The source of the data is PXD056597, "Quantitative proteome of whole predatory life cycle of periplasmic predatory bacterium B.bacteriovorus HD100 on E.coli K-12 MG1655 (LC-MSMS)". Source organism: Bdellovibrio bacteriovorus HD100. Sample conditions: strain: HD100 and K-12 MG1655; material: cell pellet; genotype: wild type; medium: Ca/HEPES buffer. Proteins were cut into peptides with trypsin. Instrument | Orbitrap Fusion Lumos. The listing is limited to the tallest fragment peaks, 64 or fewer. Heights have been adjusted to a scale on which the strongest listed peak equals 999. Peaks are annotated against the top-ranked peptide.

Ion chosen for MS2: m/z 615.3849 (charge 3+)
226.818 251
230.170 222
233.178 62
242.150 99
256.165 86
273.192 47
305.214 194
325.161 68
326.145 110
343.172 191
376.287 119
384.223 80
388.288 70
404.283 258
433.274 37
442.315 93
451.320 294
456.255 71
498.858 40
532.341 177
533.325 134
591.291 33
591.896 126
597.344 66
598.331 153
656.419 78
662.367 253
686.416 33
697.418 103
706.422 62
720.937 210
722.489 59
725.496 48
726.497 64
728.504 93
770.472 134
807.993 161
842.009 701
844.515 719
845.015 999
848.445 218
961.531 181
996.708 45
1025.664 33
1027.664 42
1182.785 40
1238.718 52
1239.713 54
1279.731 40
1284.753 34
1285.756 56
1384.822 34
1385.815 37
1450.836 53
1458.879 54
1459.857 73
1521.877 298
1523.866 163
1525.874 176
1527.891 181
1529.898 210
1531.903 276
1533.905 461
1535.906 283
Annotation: 451.320 = y1 | 404.283 = b1 | 662.367 = b3 | 848.445 = b4 | 720.937 = y6++ | 305.214 = whole tag | 961.531 = b5 | 533.325 = b2 | 591.896 = y4++ | 376.287 = a1 | 697.418 = b6++ | 442.315 = y2++ | 656.419 = y5++ | 996.708 = y3 | 498.858 = y3++ | 1182.785 = y4
Proposed sequence: [TMTpro]-VEEWIK[TMTpro]K[TMTpro], very high, 99%
PTMs: a TMTpro tag on the N-terminus, a TMTpro tag on K6 and a TMTpro tag on K7
Chemical formula: C68[13C]21H145N13[15N]6O21
Theoretical neutral mass: 1843.1389 Da
Matched intensity: 24%
Bond coverage: 6 of 6
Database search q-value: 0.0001
Organism: Bdellovibrio bacteriovorus
Stretches of unproven order: none